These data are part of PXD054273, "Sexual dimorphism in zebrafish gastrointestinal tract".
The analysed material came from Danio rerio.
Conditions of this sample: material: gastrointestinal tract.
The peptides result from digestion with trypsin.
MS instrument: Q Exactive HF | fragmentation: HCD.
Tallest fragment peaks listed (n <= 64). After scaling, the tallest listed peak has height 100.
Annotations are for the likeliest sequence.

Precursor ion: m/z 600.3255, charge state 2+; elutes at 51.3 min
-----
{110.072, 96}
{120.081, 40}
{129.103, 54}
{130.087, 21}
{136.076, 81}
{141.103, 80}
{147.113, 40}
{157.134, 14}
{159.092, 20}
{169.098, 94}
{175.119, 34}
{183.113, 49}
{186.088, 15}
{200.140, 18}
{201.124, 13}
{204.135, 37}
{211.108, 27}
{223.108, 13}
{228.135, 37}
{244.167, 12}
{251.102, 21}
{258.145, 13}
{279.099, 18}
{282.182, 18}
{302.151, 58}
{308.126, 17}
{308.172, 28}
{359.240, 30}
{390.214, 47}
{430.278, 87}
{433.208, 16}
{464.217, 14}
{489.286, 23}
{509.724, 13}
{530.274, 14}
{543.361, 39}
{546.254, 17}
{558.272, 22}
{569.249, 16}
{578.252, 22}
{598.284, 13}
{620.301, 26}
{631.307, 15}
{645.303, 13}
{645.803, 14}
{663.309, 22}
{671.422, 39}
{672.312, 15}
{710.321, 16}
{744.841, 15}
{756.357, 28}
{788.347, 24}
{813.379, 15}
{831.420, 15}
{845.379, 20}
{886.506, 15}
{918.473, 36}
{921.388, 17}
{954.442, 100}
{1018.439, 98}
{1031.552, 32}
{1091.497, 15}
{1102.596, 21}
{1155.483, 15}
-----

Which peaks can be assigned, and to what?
{"147.113": "y1", "204.135": "y2", "390.214": "y3", "489.286": "y4", "918.473": "y8", "1031.552": "y9", "1102.596": "y10", "169.098": "b2", "282.182": "b3", "598.284": "b6", "129.103": "y1-H2O", "130.087": "y1-NH3", "141.103": "a2", "159.092": "W immonium"}

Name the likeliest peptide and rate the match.
PALSNDIVWGK
Conf.: confident